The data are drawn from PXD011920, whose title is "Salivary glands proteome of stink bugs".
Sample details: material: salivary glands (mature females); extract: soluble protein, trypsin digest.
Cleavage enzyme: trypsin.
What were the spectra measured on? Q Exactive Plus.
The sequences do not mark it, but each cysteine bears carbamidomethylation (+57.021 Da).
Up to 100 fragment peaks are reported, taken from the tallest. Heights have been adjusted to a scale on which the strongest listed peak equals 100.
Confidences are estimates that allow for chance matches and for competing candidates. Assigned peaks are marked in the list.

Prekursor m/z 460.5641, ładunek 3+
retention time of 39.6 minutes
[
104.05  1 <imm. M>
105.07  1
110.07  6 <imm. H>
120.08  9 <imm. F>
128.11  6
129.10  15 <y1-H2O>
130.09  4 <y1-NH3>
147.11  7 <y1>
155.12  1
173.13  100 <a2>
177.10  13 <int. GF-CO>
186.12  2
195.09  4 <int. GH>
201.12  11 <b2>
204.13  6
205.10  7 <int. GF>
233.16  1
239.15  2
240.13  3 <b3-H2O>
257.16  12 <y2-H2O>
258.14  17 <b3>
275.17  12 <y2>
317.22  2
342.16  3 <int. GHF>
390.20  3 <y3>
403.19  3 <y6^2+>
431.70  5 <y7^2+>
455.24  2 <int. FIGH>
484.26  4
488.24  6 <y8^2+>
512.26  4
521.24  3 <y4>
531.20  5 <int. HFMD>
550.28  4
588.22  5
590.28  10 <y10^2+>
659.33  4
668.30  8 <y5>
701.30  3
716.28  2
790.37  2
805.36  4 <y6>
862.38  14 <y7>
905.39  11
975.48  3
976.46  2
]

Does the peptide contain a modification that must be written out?
No.

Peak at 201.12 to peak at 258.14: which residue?
The residue mass of glycine (G) is 57.02, which matches the gap of 57.02.

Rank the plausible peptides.
SIGFIGHFMDQK 0.99